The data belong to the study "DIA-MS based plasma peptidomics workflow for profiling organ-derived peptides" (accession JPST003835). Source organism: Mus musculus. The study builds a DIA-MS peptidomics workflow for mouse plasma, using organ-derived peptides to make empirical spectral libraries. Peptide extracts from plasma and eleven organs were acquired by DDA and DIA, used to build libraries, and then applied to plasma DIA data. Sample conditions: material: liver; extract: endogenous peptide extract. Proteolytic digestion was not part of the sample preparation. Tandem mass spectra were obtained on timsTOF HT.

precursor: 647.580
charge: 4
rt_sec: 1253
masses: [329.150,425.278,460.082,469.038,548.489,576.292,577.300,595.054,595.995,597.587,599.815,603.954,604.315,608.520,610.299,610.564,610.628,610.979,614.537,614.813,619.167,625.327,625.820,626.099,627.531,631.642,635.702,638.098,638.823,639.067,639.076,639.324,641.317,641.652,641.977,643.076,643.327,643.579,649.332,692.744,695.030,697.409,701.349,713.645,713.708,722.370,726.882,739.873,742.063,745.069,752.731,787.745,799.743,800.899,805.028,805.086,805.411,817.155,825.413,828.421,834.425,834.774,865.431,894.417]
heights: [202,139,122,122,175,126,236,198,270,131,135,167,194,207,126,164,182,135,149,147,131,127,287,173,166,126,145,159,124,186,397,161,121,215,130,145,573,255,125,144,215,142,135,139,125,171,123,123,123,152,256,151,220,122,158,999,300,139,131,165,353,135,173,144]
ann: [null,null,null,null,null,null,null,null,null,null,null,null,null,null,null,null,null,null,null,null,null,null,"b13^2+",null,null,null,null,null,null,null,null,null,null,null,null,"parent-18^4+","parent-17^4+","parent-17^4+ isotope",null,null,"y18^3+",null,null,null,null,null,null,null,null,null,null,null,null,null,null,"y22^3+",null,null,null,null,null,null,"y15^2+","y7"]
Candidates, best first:
1. SSGTTAPKKTSFGSLKDEDRIFTN	0.60
Neutral mass: 2586.291 Da